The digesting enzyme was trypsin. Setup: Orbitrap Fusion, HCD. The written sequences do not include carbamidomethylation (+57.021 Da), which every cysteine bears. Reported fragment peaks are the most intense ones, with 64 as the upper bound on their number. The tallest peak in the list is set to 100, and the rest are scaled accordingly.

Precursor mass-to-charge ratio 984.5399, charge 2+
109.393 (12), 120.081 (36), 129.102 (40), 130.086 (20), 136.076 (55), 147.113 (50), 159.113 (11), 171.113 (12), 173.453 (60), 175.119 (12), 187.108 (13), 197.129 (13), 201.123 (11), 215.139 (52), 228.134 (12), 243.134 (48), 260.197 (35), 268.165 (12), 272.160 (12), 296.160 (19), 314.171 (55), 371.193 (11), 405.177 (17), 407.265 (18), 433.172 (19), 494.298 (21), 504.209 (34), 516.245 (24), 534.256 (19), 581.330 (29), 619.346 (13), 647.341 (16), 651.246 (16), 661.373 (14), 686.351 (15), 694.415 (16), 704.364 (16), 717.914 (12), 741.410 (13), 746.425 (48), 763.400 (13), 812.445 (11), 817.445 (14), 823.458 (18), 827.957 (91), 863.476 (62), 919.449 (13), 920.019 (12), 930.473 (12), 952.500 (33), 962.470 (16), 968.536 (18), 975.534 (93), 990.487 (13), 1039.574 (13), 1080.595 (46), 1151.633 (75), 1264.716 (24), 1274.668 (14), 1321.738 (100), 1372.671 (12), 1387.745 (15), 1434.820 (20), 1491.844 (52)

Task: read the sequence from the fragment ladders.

Precursor m/z = 984.5399, charge = 2+, neutral mass = 1967.065 Da.

From the C-terminus, the y series, with water plus one proton (19.018) as its origin:
y1 147.113: +128.095 = K
y2 260.197: +113.084 = L/I
y3 407.265: +147.068 = F
y4 494.298: +87.033 = S
y5 581.330: +87.032 = S
y6 694.415: +113.085 = L/I
y7 823.458: +129.043 = E
y8 952.500: +129.042 = E
y9 1080.595: +128.095 = K
y10 1151.633: +71.038 = A
y11 1264.716: +113.083 = L/I
y12 1321.738: +57.022 = G
y13 1434.820: +113.082 = L/I
y14 1491.844: +57.024 = G
MH+ minus the last y ion: 476.23 = a stretch of undetermined residues

b ions read from the N-terminal end; the starting point is a proton (1.007):
b2 243.134: +242.127 = a gap that may be E + L/I, or K + N (this step gives no order)
b3 314.171: +71.037 = A
b5 534.256: +220.085 = a gap that may be G + Y (this step gives no order)
b6 647.341: +113.085 = L/I
b7 704.364: +57.023 = G
b8 817.445: +113.081 = L/I
b? 1274.668: +457.223 = a stretch of undetermined residues
b? 1387.745: +113.077 = L/I

Between the cleavages of b 314.171 and y 1491.844, by the precursor mass: 163.06 = Y

What the steps support is {242.127}AYGLGLAKEELSSFLK; they leave the rest open. Mass does not tell L from I, so L stands for either.

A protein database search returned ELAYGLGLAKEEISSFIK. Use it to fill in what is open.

The gap of 242.127 is EL, calculated 242.127.
Peptide mass: 1967.062 Da (calculated).

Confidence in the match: 0.99
Ion assignments: 147.113 y1+ | 260.197 y2+ | 407.265 y3+ | 494.298 y4+ | 581.330 y5+ | 694.415 y6+ | 823.458 y7+ | 952.500 y8+ | 1080.595 y9+ | 1151.633 y10+ | 1264.716 y11+ | 1321.738 y12+ | 661.373 y12++ | 1434.820 y13+ | 717.914 y13++ | 1491.844 y14+ | 746.425 y14++ | 827.957 y15++ | 863.476 y16++ | 920.019 y17++ | 243.134 b2+ | 314.171 b3+ | 534.256 b5+ | 647.341 b6+ | 704.364 b7+ | 817.445 b8+ | 1274.668 b12+ | 1387.745 b13+ | 129.102 y1-H2O+ | 130.086 y1-NH3+ | 296.160 b3-H2O+ | 516.245 b5-H2O+ | 686.351 b7-H2O+ | 215.139 a2+ | 619.346 a6+ | 975.534 precursor-H2O++ | 171.113 internal GL | 201.123 internal IS | 228.134 internal GLG | 120.081 Imm-F | 136.076 Imm-Y